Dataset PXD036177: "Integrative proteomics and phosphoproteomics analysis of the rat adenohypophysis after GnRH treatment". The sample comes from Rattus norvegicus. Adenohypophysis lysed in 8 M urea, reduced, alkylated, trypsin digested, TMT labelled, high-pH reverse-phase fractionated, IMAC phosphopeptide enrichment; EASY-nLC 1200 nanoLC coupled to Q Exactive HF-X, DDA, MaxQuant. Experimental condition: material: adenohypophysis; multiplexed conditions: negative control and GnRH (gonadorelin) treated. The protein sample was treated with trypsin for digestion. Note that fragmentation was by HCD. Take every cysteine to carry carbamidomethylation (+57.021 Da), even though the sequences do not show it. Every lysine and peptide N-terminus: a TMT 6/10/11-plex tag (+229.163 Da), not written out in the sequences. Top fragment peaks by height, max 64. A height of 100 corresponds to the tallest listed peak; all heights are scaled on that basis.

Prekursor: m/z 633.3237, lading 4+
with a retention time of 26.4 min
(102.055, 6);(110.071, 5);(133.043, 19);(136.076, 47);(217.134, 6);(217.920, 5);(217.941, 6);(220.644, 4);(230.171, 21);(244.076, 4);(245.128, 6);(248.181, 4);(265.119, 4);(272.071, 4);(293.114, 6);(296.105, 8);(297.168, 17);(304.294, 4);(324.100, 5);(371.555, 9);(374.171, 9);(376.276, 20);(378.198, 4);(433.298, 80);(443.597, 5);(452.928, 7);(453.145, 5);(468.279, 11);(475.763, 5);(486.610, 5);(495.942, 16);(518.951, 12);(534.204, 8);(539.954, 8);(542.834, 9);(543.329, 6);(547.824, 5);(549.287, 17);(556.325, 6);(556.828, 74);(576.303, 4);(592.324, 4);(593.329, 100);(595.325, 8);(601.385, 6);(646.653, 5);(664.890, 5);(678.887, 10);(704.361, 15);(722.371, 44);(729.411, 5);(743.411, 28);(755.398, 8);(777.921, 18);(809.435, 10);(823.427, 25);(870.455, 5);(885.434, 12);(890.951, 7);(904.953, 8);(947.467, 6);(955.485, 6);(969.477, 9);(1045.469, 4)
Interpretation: THTGEKPFECYECGK
Confidence: firm
Mods: only the fixed ones
Chemical formula: C102[13C]12H175N24[15N]3O33S2
Calculated monoisotopic mass: 2529.2601 Da
Mass error: +2.2 ppm
Explained intensity: 80%
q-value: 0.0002
Peaks accounted for: 376.276 = y1 +K; 433.298 = y2 +G; 593.329 = y3 +C; 297.168 = y3++; 722.371 = y4 +E; 885.434 = y5 +Y; 1045.469 = y6 +C; 468.279 = b2 +TH; 755.398 = b5 +TGE; 378.198 = b5++; 556.828 = b6++ +K; 371.555 = b6+++; 678.887 = b8++ +PF; 452.928 = b8+++; 743.411 = b9++ +E; 495.942 = b9+++; 823.427 = b10++ +C; 549.287 = b10+++; 904.953 = b11++ +Y; 969.477 = b12++ +E; 646.653 = b12+++; 576.303 = y3-NH3; 704.361 = y4-H2O; 547.824 = b6-H2O++; 217.134 = internal PF-CO; 245.128 = internal PF; 265.119 = internal YE-CO; 293.114 = internal YE; 296.105 = internal CY-CO; 324.100 = internal CY; 374.171 = internal PFE; 453.145 = internal ECY; 534.204 = internal PFEC; 102.055 = immonium E; 110.071 = immonium H; 133.043 = immonium C(cam); 136.076 = immonium Y; 230.171 = tag ion